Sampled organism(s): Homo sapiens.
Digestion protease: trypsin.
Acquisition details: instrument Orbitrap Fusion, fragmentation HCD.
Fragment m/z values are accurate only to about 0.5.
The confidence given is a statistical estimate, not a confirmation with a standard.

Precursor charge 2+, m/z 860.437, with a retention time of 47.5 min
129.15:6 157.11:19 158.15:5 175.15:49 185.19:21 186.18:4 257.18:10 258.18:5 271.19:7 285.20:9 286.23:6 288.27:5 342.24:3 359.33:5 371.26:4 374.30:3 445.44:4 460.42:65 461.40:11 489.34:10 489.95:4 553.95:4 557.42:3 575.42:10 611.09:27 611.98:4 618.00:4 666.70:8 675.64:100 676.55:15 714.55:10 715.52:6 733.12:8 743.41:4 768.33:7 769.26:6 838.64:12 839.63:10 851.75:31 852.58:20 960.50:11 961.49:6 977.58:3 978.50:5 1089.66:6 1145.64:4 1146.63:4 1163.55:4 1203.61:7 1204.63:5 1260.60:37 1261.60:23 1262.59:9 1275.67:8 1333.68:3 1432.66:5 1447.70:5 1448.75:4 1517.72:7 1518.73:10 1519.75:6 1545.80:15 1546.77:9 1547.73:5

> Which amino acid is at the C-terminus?
The residue is arginine (R).

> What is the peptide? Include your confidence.
ALADENEFVRDTALR
Match probability: 0.99
Runners-up: -

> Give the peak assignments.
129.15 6 ?
157.11 19 y1-H2O or a2
158.15 5 ?
175.15 49 y1
185.19 21 b2
186.18 4 ?
257.18 10 ?
258.18 5 ?
271.19 7 y2-NH3
285.20 9 ?
286.23 6 ?
288.27 5 y2
342.24 3 y3-NH3
359.33 5 y3
371.26 4 b4
374.30 3 ?
445.44 4 ?
460.42 65 y4
461.40 11 y4 isotope
489.34 10 y8^2
489.95 4 ?
553.95 4 y9^2
557.42 3 y5-H2O
575.42 10 y5
611.09 27 y10^2
611.98 4 ?
618.00 4 ?
666.70 8 ?
675.64 100 y11^2
676.55 15 ?
714.55 10 ?
715.52 6 ?
733.12 8 y12^2
743.41 4 b7
768.33 7 y13^2
769.26 6 ?
838.64 12 ?
839.63 10 ?
851.75 31 precursor-H2O^2
852.58 20 ?
960.50 11 y8-NH3
961.49 6 ?
977.58 3 y8
978.50 5 ?
1089.66 6 y9-NH3
1145.64 4 b10
1146.63 4 ?
1163.55 4 ?
1203.61 7 y10-NH3
1204.63 5 y10-NH3 isotope
1260.60 37 b11
1261.60 23 b11 isotope
1262.59 9 ?
1275.67 8 ?
1333.68 3 a12
1432.66 5 b13
1447.70 5 y12-NH3
1448.75 4 y12-NH3 isotope
1517.72 7 ?
1518.73 10 y13-NH3
1519.75 6 y13-NH3 isotope
1545.80 15 b14
1546.77 9 b14 isotope
1547.73 5 ?

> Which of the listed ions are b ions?
b2, b4, b7, b10, b11, b13 and b14.

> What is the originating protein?
Stalled ribosome sensor GCN1 (GCN1, Q92616), residues 1785 to 1799.

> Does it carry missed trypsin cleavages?
1, C-terminal to R10.

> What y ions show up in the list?
y1, y2, y3, y4, y5, y8, y9, y10, y11, y12 and y13.